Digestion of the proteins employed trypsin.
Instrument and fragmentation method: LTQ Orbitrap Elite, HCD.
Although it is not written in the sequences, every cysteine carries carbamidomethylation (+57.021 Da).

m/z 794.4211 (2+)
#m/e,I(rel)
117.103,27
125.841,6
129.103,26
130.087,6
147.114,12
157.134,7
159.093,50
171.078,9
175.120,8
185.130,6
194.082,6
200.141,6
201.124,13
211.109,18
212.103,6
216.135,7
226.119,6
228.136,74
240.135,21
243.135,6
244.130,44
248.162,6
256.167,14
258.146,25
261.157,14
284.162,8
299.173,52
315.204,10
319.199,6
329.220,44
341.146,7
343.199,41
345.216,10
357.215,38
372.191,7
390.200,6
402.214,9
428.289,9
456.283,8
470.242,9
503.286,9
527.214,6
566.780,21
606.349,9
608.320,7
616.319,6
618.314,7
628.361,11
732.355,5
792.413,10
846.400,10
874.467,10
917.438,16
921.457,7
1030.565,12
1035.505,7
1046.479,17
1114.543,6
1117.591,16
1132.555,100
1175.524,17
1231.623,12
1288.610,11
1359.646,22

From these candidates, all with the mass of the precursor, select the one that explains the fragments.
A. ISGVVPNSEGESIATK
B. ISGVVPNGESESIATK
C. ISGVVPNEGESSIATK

Answer: C

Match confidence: 99%
Matched peaks: 147.11 = y1 +K; 248.16 = y2 +T; 319.20 = y3 +A; 606.35 = y6 +SSI; 792.41 = y8 +GE; 921.46 = y9 +E; 1035.51 = y10 +N; 1132.56 = y11 +P; 566.78 = y11^2; 1231.62 = y12 +V; 616.32 = y12^2; 201.12 = b2 +IS; 258.15 = b3 +G; 357.22 = b4 +V; 456.28 = b5 +V; 129.10 = y1-H2O; 130.09 = y1-NH3; 1114.54 = y11-H2O; 240.14 = b3-H2O; 329.22 = a4; 428.29 = a5; 226.12 = int. SGV-H2O; 244.13 = int. SGV; 256.17 = int. GVV; 341.15 = int. PNE; 343.20 = int. SGVV; 527.21 = int. PNEGE
Likely interfering peptide: VQALEEANNDLENK/2 at m/z 793.89, with 228.14 = b2; 261.16 = y2; 299.17 = b3; 390.20 = y3; 503.29 = y4; 618.31 = y5; 732.36 = y6; 846.40 = y7; 917.44 = y8; 1046.48 = y9; 1175.52 = y10; 1288.61 = y11; 1359.65 = y12